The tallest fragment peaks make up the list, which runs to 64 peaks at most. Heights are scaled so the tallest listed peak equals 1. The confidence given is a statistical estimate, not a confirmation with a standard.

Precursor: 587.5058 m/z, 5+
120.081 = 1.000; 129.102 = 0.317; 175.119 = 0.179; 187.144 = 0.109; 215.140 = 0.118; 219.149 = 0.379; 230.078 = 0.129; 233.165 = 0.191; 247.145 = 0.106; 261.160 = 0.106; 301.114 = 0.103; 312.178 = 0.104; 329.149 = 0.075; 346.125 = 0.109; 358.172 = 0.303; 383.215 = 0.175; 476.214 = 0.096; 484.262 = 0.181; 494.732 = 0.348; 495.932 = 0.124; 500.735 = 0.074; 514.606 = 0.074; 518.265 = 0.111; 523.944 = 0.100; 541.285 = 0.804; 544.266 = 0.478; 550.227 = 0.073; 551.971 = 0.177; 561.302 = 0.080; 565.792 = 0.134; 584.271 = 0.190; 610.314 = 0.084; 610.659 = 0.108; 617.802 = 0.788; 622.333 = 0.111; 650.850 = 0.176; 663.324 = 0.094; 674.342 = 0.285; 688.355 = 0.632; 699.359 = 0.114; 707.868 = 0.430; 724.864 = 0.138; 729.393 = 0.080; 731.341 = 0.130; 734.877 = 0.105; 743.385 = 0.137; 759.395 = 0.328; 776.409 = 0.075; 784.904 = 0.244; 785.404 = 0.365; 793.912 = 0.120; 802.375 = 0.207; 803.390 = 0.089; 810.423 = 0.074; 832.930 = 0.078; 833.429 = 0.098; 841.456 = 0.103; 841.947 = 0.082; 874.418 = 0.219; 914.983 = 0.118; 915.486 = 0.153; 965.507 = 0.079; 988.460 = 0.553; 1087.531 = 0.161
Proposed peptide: KNDPEFAKSLLGNATLFVNDAFGTAHR, 99%
Mods: none; Elemental formula: C131H201N37O40; Share of listed intensity explained: 86%; Neutral mass: 2932.493 Da
Labelled peaks:
y1: 175.12
y2: 312.18
y3: 383.22
y4: 484.26
y5: 541.29
y6: 688.36
y7: 759.40
y8: 874.42
y9: 988.46
y9^2: 494.73
y10: 1087.53
y10^2: 544.27
y11^2: 617.80
y12^2: 674.34
y13^2: 724.86
b3: 358.17
b5: 584.27
b6: 731.34
b7: 802.38
b10^2: 565.79
b11^2: 622.33
b12^2: 650.85
b13^2: 707.87
b14^2: 743.39
b14^3: 495.93
b15^2: 793.91
b9-17^2: 500.74
b13-17^2: 699.36
b14-17^2: 734.88
b15-18^2: 784.90
b15-17^2: 785.40
b16-18^2: 841.46
b16-17^2: 841.95
b17-18^2: 914.98
b17-17^2: 915.49
internal-TL-28: 187.14
internal-TL: 215.14
internal-FV-28: 219.15
internal-ND: 230.08
internal-LF-28: 233.17
internal-FV: 247.15
internal-LF: 261.16
internal-NDA: 301.11
internal-VND: 329.15
internal-FVND: 476.21
imm(F): 120.08

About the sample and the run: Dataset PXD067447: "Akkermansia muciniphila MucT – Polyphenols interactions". The sample analysed here came from Akkermansia muciniphila ATCC BAA-835. The digest was prepared with trypsin. These are HCD spectra acquired on Orbitrap Exploris 480.